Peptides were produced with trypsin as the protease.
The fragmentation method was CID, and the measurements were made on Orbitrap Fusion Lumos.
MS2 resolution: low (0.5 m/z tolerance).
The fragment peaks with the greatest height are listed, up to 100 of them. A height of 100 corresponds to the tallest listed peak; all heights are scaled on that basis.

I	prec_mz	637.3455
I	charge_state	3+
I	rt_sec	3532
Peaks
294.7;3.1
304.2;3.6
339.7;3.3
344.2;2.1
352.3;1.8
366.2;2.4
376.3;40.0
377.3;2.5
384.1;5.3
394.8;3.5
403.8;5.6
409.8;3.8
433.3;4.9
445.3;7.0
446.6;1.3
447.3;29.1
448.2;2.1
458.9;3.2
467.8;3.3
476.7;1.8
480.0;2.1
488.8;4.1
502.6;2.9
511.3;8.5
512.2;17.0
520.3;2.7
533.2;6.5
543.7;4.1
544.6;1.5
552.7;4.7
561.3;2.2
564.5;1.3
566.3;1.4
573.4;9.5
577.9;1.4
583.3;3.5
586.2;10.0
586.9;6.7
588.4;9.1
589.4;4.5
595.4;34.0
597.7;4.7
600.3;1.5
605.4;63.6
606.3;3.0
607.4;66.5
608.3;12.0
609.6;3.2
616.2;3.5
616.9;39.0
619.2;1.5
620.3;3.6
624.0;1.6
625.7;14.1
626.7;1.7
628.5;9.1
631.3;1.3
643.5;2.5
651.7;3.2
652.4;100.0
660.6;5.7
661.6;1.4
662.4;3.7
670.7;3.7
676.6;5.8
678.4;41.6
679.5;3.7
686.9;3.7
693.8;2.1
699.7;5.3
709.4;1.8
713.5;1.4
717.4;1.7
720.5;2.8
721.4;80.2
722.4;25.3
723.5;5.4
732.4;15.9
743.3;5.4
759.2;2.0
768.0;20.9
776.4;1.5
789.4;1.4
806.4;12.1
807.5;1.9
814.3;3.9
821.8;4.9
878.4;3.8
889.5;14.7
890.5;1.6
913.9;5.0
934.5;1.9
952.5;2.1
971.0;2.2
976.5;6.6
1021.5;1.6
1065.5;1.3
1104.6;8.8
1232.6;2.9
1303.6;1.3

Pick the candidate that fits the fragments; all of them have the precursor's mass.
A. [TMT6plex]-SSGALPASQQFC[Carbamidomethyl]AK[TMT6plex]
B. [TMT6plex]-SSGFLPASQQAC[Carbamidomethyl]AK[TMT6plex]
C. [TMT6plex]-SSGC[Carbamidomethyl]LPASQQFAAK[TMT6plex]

(B)
How many b and y ions match? 7 for A, 20 for B and 4 for C.

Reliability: secure
Interpreted peaks:
y3²⁺	304.2
y4²⁺	339.7
y1	376.3
y1 13C	377.3
y5²⁺	403.8
a3	433.3
b7²⁺	445.3
y2	447.3
y2 13C	448.2
y6²⁺	467.8
b8²⁺	488.8
y7²⁺	511.3
y9-H2O²⁺	586.2
y9²⁺	595.4
y3	607.4
b10²⁺	616.9
y4	678.4
y4 13C	679.5
b5	721.4
b5 13C	722.4
b12²⁺	732.4
b13²⁺	768.0
y5	806.4
y5 13C	807.5
b7	889.5
b7 13C	890.5
b8	976.5
y7	1021.5
b9	1104.6
b10	1232.6
b11	1303.6